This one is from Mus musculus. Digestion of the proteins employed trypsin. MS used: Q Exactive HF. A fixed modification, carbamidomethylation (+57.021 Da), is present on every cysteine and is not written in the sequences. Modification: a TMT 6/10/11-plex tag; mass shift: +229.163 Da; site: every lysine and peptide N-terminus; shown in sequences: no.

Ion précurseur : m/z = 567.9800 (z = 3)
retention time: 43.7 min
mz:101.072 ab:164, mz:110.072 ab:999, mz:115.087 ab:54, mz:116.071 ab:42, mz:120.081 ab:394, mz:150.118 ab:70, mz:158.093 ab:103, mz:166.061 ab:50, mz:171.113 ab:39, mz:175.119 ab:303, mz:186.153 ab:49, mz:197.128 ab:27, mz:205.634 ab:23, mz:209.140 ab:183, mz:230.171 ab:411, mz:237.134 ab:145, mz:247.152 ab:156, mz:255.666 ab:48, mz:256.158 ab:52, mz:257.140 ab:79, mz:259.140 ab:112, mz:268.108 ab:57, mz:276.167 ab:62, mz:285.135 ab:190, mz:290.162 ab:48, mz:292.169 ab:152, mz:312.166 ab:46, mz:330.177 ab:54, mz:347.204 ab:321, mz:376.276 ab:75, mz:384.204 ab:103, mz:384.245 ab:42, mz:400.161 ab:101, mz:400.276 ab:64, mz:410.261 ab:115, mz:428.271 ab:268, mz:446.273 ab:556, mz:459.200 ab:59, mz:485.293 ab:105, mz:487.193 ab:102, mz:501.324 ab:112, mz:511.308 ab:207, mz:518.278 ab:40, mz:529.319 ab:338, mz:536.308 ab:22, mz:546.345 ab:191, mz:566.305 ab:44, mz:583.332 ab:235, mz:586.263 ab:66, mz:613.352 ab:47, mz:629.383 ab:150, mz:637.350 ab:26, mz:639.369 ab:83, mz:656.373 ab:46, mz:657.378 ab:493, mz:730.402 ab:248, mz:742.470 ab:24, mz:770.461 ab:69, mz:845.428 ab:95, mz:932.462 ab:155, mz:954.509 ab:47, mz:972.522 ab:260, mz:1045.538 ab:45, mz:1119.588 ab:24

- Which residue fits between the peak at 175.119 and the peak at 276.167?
  The gap equals 101.048 and corresponds to threonine (T), which has a residue mass of 101.048.

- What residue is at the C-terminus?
  Arginine, written R.

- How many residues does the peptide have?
  13 residues.

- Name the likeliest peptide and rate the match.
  {"PTTQISDFHVATR": 0.99}

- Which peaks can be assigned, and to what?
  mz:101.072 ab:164 [immonium Q], mz:110.072 ab:999 [immonium H], mz:115.087 ab:54 [unknown], mz:116.071 ab:42 [unknown], mz:120.081 ab:394 [immonium F], mz:150.118 ab:70 [unknown], mz:158.093 ab:103 [y1-NH3+], mz:166.061 ab:50 [unknown], mz:171.113 ab:39 [int VA], mz:175.119 ab:303 [y1+], mz:186.153 ab:49 [unknown], mz:197.128 ab:27 [unknown], mz:205.634 ab:23 [unknown], mz:209.140 ab:183 [int HV-CO], mz:230.171 ab:411 [tag ion], mz:237.134 ab:145 [int HV], mz:247.152 ab:156 [unknown], mz:255.666 ab:48 [unknown], mz:256.158 ab:52 [unknown], mz:257.140 ab:79 [int FH-CO], mz:259.140 ab:112 [y2-NH3+], mz:268.108 ab:57 [unknown], mz:276.167 ab:62 [y2+], mz:285.135 ab:190 [int FH], mz:290.162 ab:48 [unknown], mz:292.169 ab:152 [y5++], mz:312.166 ab:46 [unknown], mz:330.177 ab:54 [y3-NH3+], mz:347.204 ab:321 [y3+], mz:376.276 ab:75 [unknown], mz:384.204 ab:103 [int FHV], mz:384.245 ab:42 [unknown], mz:400.161 ab:101 [int DFH], mz:400.276 ab:64 [a2+], mz:410.261 ab:115 [b2-H2O+], mz:428.271 ab:268 [b2+], mz:446.273 ab:556 [y4+], mz:459.200 ab:59 [unknown], mz:485.293 ab:105 [unknown], mz:487.193 ab:102 [int SDFH], mz:501.324 ab:112 [a3+], mz:511.308 ab:207 [b3-H2O+], mz:518.278 ab:40 [unknown], mz:529.319 ab:338 [b3+], mz:536.308 ab:22 [unknown], mz:546.345 ab:191 [unknown], mz:566.305 ab:44 [y5-NH3+], mz:583.332 ab:235 [y5+], mz:586.263 ab:66 [unknown], mz:613.352 ab:47 [unknown], mz:629.383 ab:150 [a4+], mz:637.350 ab:26 [unknown], mz:639.369 ab:83 [b4-H2O+], mz:656.373 ab:46 [unknown], mz:657.378 ab:493 [b4+], mz:730.402 ab:248 [y6+], mz:742.470 ab:24 [a5+], mz:770.461 ab:69 [b5+], mz:845.428 ab:95 [y7+], mz:932.462 ab:155 [y8+], mz:954.509 ab:47 [b7-H2O+], mz:972.522 ab:260 [b7+], mz:1045.538 ab:45 [y9+], mz:1119.588 ab:24 [b8+]

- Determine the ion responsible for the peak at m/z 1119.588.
  You are looking at b8+ at m/z 1119.588, which corresponds to the first 8 residues (PTTQISDF), charge 1+.

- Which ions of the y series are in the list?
  y1, y2, y3, y4, y5, y6, y7, y8 and y9.

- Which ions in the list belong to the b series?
  b2, b3, b4, b5, b7 and b8.

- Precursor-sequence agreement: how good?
  Taking 567.9756 as the calculated m/z, the error equals +7.8 ppm.